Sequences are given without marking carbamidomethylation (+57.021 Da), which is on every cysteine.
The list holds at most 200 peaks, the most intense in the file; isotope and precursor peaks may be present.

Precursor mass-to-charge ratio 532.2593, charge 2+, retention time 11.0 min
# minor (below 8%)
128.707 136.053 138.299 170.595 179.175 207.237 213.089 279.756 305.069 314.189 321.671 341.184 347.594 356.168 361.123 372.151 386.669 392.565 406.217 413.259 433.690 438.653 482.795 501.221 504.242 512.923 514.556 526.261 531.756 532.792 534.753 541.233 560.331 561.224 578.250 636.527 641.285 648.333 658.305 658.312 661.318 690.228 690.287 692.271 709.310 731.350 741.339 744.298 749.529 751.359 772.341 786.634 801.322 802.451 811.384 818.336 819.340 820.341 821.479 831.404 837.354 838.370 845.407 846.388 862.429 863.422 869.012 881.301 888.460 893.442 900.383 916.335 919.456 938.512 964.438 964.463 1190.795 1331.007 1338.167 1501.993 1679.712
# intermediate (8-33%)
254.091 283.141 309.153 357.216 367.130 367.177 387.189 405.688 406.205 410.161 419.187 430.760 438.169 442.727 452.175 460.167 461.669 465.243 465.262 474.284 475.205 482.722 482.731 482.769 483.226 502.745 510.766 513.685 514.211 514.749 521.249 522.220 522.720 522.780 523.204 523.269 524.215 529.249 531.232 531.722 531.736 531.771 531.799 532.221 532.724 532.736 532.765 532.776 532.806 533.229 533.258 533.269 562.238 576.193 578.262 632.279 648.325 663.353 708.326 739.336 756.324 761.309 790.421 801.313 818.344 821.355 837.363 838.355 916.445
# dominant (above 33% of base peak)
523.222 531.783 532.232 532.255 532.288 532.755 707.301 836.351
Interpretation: VKEEGDMQK (confidence 99%)
Modified residues: none | Elemental formula: C43H74N12O17S | Precursor mass error: +2.3 ppm | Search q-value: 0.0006 | Protein: Exosome complex component Rrp4 (rrp4, A0ABY6HS72) | Residues: 123-131 | Observed mass: 1062.504 Da | Order taken from the database: M7-K9
Interpreted peaks:
836.35 → y7
707.30 → y6
578.26 → y5
410.16 → y7-17(2+)
818.34 → y7-18
482.72 → y8(2+)
521.25 → y4
357.22 → b3
387.19 → int(KEE)
406.22 → y3
386.67 → b7-17(2+)
964.44 → y8
658.31 → b6
900.38 → b8-17
690.29 → y6-17
526.26 → b5-17
641.29 → b6-17
837.35 → y7 iso1

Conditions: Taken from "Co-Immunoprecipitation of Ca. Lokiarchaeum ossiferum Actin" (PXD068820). The sample was sourced from Candidatus Lokiarchaeum ossiferum. Mild formaldehyde crosslinking, detergent lysis, anti-Lokiactin or IgG magnetic-bead IP; on-bead LysC/trypsin digestion, C18 StageTips; nanoLC (Aurora C18, 60 min gradient) on timsTOF HT in DDA-PASEF mode; FragPipe label-free quantification. Recorded for this sample: material: formaldehyde-crosslinked cell lysate; treatment: anti-Lokiactin antibody pull-down; extract: immunoprecipitation, on-bead digest. Protein digestion was performed with trypsin. These spectra were measured on timsTOF HT.